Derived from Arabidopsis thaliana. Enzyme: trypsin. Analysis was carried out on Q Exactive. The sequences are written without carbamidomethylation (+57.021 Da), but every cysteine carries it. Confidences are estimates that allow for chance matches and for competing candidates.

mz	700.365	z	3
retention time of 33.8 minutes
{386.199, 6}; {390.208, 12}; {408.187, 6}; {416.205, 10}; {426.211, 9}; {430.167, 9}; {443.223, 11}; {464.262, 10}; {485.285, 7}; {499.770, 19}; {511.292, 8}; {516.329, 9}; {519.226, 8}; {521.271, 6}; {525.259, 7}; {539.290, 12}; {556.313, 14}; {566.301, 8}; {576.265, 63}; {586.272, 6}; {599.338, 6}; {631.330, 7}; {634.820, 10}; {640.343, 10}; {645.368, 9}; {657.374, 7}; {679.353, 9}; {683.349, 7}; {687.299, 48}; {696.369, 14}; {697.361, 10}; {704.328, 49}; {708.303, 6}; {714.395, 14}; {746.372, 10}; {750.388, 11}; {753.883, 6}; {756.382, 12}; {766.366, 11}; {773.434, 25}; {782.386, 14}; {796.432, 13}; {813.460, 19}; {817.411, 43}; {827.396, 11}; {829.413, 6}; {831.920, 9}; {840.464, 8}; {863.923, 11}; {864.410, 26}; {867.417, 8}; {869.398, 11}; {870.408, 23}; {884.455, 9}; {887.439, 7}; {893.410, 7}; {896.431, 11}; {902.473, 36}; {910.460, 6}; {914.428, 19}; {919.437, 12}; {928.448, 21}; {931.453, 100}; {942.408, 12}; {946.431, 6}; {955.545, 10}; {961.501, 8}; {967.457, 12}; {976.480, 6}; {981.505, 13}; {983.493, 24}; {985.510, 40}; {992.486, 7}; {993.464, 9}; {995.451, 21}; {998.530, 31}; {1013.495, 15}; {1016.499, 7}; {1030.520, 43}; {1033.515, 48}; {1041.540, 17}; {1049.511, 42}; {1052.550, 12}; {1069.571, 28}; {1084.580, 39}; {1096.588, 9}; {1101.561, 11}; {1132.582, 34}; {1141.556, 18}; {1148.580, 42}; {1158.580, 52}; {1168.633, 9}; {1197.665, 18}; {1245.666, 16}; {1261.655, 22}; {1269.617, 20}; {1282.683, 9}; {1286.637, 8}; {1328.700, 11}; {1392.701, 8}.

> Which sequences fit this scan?
AGISNLTGVQGAVNIQGEDQK, probability 99%

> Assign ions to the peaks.
b5: 443.223
b6-NH3: 539.290
b6: 556.313
y5: 576.265
y12-H2O 2+: 634.820
y6-NH3: 687.299
b8-H2O: 696.369
b8-NH3: 697.361
y6: 704.328
b9-NH3: 796.432
b9: 813.460
y7: 817.411
y8-NH3: 914.428
y8: 931.453
b11-NH3: 981.505
b11: 998.530
y9-NH3: 1013.495
y9: 1030.520
b12-NH3: 1052.550
b12: 1069.571
y10: 1101.561
y11-NH3: 1141.556
y11: 1158.580
b13: 1168.633
y12-NH3: 1269.617
b14: 1282.683
y12: 1286.637
Probable co-eluting peptide: LMEYGNMLVM(ox)EQENVKR, charge 3, m/z 700.67; its peaks: y4 516.329, y5 645.368, b6 708.303, y6 773.434, y7 902.473, y8 1049.511, y9 1148.580, y10 1261.655, y11 1392.701